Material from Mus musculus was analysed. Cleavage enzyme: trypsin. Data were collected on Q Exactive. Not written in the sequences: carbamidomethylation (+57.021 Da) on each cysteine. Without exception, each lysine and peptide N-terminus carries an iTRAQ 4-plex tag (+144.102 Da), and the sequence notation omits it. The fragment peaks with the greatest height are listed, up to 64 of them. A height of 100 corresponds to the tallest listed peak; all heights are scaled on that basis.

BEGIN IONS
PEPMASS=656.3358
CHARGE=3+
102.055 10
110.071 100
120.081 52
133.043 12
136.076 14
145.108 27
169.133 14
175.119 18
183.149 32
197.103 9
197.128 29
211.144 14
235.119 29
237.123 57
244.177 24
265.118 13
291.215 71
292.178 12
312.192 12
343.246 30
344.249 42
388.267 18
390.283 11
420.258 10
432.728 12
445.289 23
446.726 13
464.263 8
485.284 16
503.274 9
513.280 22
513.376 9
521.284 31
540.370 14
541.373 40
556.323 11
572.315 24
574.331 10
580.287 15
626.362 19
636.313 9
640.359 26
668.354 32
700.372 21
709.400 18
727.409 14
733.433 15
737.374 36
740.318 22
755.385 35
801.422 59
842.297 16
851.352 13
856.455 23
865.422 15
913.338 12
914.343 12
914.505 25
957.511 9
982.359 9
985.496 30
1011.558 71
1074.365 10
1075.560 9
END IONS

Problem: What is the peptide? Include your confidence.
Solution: FATGFSHPLTQSAVM(ox)GR, near certain

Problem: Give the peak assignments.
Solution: imm(H) 110.07 | y10-64 1011.56 | y8-64 801.42 | imm(F) 120.08 | b6-18 737.37 | b6 755.39 | b5 668.35 | b4 521.28 | tag ion 145.11 | a5 640.36 | y9-64 914.51 | y6-64 572.32 | y7-64 700.37 | y1 175.12 | y5-64 485.28 | y8 865.42 | b7^2+ 446.73 | b1 292.18 | int. PLT 312.19 | b4-18 503.27 | y10 1075.56 | y6 636.31 | b3 464.26

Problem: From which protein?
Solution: Cytochrome b-245 chaperone 1 (Cybc1, Q3TYS2), residues 130 to 146.

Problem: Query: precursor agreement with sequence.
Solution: Calc. m/z 656.3357, error +0.2 ppm.

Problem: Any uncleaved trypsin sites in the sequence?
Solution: None present.

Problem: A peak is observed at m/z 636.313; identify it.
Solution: m/z 636.313 is identified as y6, representing the last 6 residues (SAVMGR), charge 1+.